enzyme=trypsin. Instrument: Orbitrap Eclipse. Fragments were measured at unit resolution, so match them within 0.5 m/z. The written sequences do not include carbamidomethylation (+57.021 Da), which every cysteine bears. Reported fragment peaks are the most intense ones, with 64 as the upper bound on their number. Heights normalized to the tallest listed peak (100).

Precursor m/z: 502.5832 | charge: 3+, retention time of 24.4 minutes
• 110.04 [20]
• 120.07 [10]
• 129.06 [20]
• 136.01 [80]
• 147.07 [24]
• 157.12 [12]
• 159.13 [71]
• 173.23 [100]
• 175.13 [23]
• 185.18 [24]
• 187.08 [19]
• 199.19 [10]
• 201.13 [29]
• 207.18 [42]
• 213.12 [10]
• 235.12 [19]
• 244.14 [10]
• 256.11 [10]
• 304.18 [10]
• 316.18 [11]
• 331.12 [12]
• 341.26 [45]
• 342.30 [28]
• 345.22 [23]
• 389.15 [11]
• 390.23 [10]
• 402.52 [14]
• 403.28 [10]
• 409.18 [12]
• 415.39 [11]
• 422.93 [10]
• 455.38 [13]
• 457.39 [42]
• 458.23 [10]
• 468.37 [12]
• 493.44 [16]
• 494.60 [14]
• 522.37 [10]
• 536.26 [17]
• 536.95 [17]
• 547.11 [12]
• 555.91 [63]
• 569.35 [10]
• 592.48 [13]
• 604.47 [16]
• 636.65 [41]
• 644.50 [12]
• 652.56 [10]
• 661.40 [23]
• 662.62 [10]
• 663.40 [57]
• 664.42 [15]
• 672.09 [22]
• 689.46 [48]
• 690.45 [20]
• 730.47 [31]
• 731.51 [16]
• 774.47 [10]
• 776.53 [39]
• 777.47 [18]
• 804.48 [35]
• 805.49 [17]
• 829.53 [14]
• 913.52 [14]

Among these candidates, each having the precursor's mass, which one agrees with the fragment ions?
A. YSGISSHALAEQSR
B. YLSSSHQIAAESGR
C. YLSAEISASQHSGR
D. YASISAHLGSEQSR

Answer D: YASISAHLGSEQSR.

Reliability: 0.99
Annotation: immonium H at 110.04, immonium Y at 136.01, y1+ at 175.13, a2+ at 207.18, b2+ at 235.12, y7++ at 389.15, y8++ at 457.39, b5+ at 522.37, y10++ at 536.26, y12++ at 636.65, y6+ at 663.40, y6+ 13C at 664.42, y13++ at 672.09, b7+ at 730.47, b7+ 13C at 731.51, y7+ at 776.53, y7+ 13C at 777.47, y8+ at 913.52